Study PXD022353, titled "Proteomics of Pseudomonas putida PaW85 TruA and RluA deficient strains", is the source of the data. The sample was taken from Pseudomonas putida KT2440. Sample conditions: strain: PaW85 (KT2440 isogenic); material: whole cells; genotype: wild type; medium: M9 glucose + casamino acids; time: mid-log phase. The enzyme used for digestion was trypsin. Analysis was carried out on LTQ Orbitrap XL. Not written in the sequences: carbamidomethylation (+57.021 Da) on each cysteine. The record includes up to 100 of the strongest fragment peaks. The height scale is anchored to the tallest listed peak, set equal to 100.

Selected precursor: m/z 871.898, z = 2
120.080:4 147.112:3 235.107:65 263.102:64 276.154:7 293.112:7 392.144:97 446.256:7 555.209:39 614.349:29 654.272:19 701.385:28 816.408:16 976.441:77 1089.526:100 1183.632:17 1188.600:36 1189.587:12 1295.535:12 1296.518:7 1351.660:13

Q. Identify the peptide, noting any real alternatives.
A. DFEYVICDSPAGIEK
Certainty: 99%

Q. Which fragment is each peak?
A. y1 (147.112), y2 (276.154), y4 (446.256), y6 (614.349), y7 (701.385), y8 (816.408), y9 (976.441), y10 (1089.526), y11 (1188.600), y12 (1351.660), b2 (263.102), b3 (392.144), b4 (555.209), b5 (654.272), a2 (235.107), internal EY (293.112), immonium F (120.080)

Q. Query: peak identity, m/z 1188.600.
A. Ion y11 is the peak at m/z 1188.600: the last 11 residues (VICDSPAGIEK), charge 1+.